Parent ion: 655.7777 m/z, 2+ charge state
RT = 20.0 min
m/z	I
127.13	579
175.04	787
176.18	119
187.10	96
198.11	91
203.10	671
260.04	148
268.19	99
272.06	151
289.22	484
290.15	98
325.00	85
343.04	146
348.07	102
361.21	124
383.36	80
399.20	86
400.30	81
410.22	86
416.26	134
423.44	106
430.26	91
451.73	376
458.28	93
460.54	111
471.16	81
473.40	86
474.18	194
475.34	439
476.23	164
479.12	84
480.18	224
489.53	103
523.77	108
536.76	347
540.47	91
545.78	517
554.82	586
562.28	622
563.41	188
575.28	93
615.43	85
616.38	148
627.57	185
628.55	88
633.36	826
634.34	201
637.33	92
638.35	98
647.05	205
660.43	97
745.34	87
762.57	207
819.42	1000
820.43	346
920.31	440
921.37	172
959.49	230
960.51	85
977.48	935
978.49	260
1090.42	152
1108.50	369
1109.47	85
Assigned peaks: 289.22 -> y2, 475.34 -> y4, 562.28 -> y5, 633.36 -> y6, 819.42 -> y8, 410.22 -> y8 2+, 920.31 -> y9, 977.48 -> y10, 489.53 -> y10 2+, 1108.50 -> y11, 554.82 -> y11 2+, 203.10 -> b2, 458.28 -> y4-NH3, 745.34 -> y7-NH3, 959.49 -> y10-H2O, 474.18 -> b5-H2O, 175.04 -> a2 or y1, 647.05 -> precursor-H2O 2+, 476.23 -> y4 iso1, 563.41 -> y5 iso1, 634.34 -> y6 iso1, 820.43 -> y8 iso1, 921.37 -> y9 iso1, 960.51 -> y10-H2O iso1, 978.49 -> y10 iso1, 1109.47 -> y11 iso1
Best candidate: AMMGTGEASGENR (very high, 99%)
Molecular formula: C49H83N17O21S2
Monoisotopic mass: 1309.5391 Da
Share of listed intensity explained: 63%
Cleavages seen: 8 of 12
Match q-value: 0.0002
Taxon: Methylorubrum extorquens
Precursor neutral mass: 1309.541 Da
Residues the ladder does not order: A1-M2, G6-E7, G10-E11, N12-R13

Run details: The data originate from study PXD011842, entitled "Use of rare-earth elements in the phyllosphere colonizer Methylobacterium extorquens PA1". Taxonomy: Methylorubrum extorquens PA1. Digestion of the proteins employed trypsin. Fragmentation was carried out by HCD, with Orbitrap Fusion as the instrument. Expect fragment mass errors of up to 0.5 m/z.